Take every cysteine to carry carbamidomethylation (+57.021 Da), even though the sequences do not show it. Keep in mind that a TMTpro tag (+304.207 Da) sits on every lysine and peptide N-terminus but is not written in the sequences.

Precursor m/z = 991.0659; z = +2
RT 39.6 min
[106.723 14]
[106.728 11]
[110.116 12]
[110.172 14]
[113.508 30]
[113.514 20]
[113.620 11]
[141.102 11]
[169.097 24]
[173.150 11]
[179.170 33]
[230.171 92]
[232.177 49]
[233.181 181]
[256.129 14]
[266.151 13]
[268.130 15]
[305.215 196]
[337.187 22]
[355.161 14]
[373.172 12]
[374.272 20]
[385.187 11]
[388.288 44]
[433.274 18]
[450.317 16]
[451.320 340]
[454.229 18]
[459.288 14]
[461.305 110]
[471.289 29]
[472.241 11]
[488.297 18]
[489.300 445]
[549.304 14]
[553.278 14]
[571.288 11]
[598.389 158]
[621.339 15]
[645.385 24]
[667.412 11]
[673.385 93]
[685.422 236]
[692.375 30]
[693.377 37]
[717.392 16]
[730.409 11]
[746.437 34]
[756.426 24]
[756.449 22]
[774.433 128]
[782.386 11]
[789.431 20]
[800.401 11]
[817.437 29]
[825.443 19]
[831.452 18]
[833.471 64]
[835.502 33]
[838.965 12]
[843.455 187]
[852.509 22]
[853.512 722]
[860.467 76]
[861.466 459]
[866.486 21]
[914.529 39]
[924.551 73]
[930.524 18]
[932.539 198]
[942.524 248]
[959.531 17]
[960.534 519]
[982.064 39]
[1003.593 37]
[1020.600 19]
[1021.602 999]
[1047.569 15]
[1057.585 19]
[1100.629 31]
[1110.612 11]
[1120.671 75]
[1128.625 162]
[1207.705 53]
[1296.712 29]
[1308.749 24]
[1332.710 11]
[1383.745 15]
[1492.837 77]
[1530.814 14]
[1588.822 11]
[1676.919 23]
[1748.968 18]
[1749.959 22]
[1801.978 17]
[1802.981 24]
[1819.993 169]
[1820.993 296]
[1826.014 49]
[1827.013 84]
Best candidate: PSPSTSVPAPASFK
Reliability: 0.99
Not ruled out: n/a
PTMs: only the fixed ones
Precursor error: -0.2 ppm
Explained intensity: 76%
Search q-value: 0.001
Labelled peaks: 141.10 (int. PA-CO); 169.10 (int. PA); 256.13 (int. PAS); 266.15 (int. PAP); 305.22 (whole tag); 337.19 (int. PAPA); 373.17 (int. SPST); 374.27 (a1); 451.32 (y1); 461.31 (a2); 471.29 (b2-H2O); 472.24 (int. PSTSV); 489.30 (b2); 571.29 (int. PAPASF); 598.39 (y2); 667.41 (y3-H2O); 673.39 (b4); 685.42 (y3); 746.44 (a5); 756.43 (b5-H2O); 774.43 (b5); 833.47 (a6); 835.50 (y5-H2O); 843.46 (b6-H2O); 853.51 (y5); 861.47 (b6); 924.55 (y6); 932.54 (a7); 942.52 (b7-H2O); 960.53 (b7); 982.06 (prec-H2O++); 1003.59 (y7-H2O); 1021.60 (y7); 1057.59 (b8); 1100.63 (a9); 1110.61 (b9-H2O); 1120.67 (y8); 1128.63 (b9); 1207.71 (y9); 1296.71 (b11); 1308.75 (y10); 1383.75 (b12); 1492.84 (y12); 1530.81 (b13)

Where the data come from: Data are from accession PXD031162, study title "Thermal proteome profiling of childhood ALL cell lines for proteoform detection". The biological material was derived from Homo sapiens. Conditions of this sample: material: cells; health: childhood B cell precursor acute lymphoblastic leukemia; extract: soluble protein after heat treatment; fraction: 57. Digestion of the proteins employed trypsin. Measured on Q Exactive HF (HCD).